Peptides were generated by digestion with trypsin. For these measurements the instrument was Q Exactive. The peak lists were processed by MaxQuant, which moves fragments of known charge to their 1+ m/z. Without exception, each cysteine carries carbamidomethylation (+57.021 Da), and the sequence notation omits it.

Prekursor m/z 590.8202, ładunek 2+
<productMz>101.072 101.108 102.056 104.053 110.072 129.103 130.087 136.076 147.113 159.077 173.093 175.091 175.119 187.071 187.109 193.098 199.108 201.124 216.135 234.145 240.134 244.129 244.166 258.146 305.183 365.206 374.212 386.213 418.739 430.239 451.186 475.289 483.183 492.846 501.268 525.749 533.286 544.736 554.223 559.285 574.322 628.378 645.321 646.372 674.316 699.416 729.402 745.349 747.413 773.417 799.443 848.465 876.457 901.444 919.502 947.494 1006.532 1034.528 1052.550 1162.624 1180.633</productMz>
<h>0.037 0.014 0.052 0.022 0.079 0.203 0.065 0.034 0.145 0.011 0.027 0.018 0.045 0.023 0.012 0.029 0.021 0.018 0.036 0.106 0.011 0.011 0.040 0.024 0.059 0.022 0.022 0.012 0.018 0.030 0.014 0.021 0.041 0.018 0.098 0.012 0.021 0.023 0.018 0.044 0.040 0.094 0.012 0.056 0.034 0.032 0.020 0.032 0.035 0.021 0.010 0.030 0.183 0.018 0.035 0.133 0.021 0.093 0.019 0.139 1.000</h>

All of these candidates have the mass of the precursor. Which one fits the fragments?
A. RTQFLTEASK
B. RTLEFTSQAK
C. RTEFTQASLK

The answer is A, RTQFLTEASK. b and y ions with a match: 11 for A, 2 for B and 2 for C.

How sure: high, 99%
Explained peaks:
imm Q 101.072
imm K 101.108
imm E 102.056
y1-H2O 129.103
y1-NH3 130.087
y1 147.113
y2-H2O 216.135
y2 234.145
y3 305.183
b6-H2O(2+) 365.206
b6(2+) 374.212
b3 386.213
b4 533.286
b5 646.372
b6-H2O 729.402
b6 747.413
a7 848.465
b7 876.457
a8 919.502
b8 947.494
a9 1006.532
b9 1034.528
precursor 1180.633